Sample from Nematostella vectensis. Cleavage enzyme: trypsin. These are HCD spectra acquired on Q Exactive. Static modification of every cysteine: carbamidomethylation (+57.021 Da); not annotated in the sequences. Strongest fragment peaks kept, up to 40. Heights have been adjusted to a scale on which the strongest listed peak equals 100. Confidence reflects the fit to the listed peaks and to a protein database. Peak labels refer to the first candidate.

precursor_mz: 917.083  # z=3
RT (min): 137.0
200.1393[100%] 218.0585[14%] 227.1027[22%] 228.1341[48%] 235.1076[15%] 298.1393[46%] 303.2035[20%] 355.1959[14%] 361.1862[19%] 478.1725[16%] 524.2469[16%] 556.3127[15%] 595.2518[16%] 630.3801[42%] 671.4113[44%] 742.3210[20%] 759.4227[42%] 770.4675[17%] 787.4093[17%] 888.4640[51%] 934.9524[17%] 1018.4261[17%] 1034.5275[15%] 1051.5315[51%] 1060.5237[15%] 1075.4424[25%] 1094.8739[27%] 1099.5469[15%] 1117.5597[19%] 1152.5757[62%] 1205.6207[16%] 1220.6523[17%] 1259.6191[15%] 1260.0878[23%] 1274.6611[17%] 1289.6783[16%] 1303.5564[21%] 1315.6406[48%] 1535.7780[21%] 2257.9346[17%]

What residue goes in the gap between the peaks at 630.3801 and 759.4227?
The interval measures 129.0426 and matches glutamate (E), residue mass 129.0426.

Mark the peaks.
303.2035 → y3
630.3801 → y6
759.4227 → y7
888.4640 → y8
1051.5315 → y9
1152.5757 → y10
1315.6406 → y11
595.2518 → b5
742.3210 → b6
1018.4261 → b8
1075.4424 → b9
1303.5564 → b11
478.1725 → b4-H2O

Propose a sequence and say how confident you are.
EHNDVFFEGVEMYTYEELVDGVK
Chance of being right: 0.99

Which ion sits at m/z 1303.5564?
m/z 1303.5564: b11, the first 11 residues (EHNDVFFEGVE), charge 1+.

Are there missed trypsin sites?
Zero missed sites.